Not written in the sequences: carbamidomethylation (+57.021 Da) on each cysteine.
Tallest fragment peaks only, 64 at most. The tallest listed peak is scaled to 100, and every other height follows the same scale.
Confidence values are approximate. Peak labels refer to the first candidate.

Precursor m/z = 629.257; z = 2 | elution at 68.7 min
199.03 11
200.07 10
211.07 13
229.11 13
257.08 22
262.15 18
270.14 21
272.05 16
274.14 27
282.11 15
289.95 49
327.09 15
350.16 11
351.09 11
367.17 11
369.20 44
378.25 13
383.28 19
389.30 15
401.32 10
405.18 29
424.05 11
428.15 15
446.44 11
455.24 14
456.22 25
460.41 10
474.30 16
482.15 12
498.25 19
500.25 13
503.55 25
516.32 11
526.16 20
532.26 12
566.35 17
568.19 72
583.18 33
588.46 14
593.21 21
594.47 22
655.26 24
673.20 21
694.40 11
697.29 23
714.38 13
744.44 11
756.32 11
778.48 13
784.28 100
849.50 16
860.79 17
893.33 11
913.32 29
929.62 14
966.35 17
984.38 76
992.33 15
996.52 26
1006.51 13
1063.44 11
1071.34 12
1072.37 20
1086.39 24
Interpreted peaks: 274.14 is b2 | 289.95 is y2 | 327.09 is b3-H2O | 405.18 is y3 | 456.22 is b4-H2O | 474.30 is b4 | 568.19 is y4 | 697.29 is y5 | 784.28 is y6 | 913.32 is y7 | 966.35 is y8-H2O | 984.38 is y8 | 1071.34 is y9
Best hit: WSAESEYDDR
Confidence in the match: very strong, 99%
Formula: C53H72N14O22
Bond coverage: 8 of 9
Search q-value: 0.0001
Protein: Cytochrome C1 family protein (CGC20_1485, A0A3S7WPP0)
Precursor neutral mass: 1256.499 Da
Order taken from the database: D9-R10

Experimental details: Taxonomy: Leishmania donovani. Recorded for this sample: strain: HU3; material: promastigote cells; time: mid-logarithmic growth phase; medium: RPMI with 10% fetal bovine serum and hemin. Proteins were cut into peptides with trypsin. For these measurements the instrument was LTQ Orbitrap Velos. Expect fragment mass errors of up to 0.5 m/z.